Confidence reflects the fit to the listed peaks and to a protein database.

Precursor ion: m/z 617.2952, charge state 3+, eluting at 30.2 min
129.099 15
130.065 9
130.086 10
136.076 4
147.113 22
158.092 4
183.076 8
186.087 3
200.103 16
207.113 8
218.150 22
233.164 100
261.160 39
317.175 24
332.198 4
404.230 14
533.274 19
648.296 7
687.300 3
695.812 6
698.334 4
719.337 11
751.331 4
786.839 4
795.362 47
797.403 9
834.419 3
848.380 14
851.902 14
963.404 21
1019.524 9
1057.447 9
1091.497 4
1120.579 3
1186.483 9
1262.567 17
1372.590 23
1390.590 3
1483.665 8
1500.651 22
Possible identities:
* FLAQQGNKDEADEWAK - 99%
Modified residues: none
Molecular formula: C81H120N22O28
Monoisotopic mass: 1848.8642 Da
Mass error: -0.3 ppm
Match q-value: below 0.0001
From protein: Trehalase (SMACR_00220, A0A8S9A3Y8)
Position in protein: 389-404
Taxon: Sordaria macrospora
Precursor neutral mass: 1848.864 Da
Order not shown by the fragments: G6-N7
Interpreted peaks:
130.086: y1-NH3
147.113: y1
158.092: internal QG-CO
186.087: internal QG
200.103: internal AQ
218.150: y2
233.164: a2
261.160: b2
332.198: b3
404.230: y3
533.274: y4
648.296: y5
687.300: y12-NH3^2
695.812: y12^2
719.337: y6
751.331: y13-NH3^2
786.839: y14-NH3^2
795.362: y14^2
848.380: y7
851.902: y15^2
963.404: y8
1091.497: y9
1262.567: y11
1500.651: y13-H2O

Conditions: The sample comes from Sordaria macrospora. Recorded for this sample: strain: R19027 (wild type); genotype: wild type; genome: PRJNA391581; material: mycelium; time: 7 days; medium: BMM liquid medium; method: trypsin digestion, pH 8. Digested with trypsin.